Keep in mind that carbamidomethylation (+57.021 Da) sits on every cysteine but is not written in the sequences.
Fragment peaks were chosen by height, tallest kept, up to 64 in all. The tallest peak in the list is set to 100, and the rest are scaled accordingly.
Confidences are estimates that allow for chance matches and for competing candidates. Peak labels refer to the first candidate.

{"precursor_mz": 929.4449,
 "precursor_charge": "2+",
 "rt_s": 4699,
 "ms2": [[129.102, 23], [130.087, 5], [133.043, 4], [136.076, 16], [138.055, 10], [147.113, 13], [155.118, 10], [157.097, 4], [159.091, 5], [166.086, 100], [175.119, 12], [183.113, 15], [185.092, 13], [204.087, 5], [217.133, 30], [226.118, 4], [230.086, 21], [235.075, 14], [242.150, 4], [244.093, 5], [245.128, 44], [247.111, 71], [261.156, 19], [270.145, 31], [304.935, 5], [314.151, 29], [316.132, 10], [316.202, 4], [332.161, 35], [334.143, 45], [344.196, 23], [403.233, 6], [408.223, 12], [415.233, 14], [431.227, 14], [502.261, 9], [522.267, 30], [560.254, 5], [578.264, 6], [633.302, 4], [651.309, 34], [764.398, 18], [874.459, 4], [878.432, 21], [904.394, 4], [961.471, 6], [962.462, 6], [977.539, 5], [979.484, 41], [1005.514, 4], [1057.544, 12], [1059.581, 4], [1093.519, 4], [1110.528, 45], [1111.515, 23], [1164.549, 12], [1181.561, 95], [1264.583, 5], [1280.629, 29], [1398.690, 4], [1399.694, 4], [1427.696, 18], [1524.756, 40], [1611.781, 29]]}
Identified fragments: 147.113 = y1 | 261.156 = y2 | 408.223 = y3 | 522.267 = y4 | 651.309 = y5 | 764.398 = y6 | 878.432 = y7 | 979.484 = y8 | 1110.528 = y9 | 1181.561 = y10 | 1280.629 = y11 | 1427.696 = y12 | 1524.756 = y13 | 1611.781 = y14 | 247.111 = b2 | 334.143 = b3 | 578.264 = b5 | 129.102 = y1-H2O | 130.087 = y1-NH3 | 633.302 = y5-H2O | 961.471 = y8-H2O | 183.113 = b2-CH4SO | 270.145 = b3-CH4SO | 316.132 = b3-H2O | 560.254 = b5-H2O | 157.097 = int. SP-CO | 185.092 = int. SP | 217.133 = int. PF-CO | 235.075 = int. M[+15.9949]S | 244.093 = int. EN | 245.128 = int. PF | 314.151 = int. SPF-H2O | 332.161 = int. SPF | 344.196 = int. PFV | 415.233 = int. PFVA | 431.227 = int. SPFV
Leading candidate: VM[+15.9949]SPFVAMTNIENFNK
Match probability: 99%
Mods: oxidation on M2
Chemical formula: C82H128N20O25S2
Calculated monoisotopic mass: 1856.8801 Da
Matched intensity: 74%
Cleavages seen: 14 of 15
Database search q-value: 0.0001
Protein: Calponin-homology (CH) domain-containing protein (DPMN_010357, A0A9D4S1G5)
Position in protein: 91-106
Species: Dreissena polymorpha
Precursor neutral mass: 1856.875 Da

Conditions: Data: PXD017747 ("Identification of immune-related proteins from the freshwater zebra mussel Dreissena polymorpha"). Sample source (organism): Dreissena polymorpha. Cleavage enzyme: trypsin. Note that the instrument was Q Exactive HF.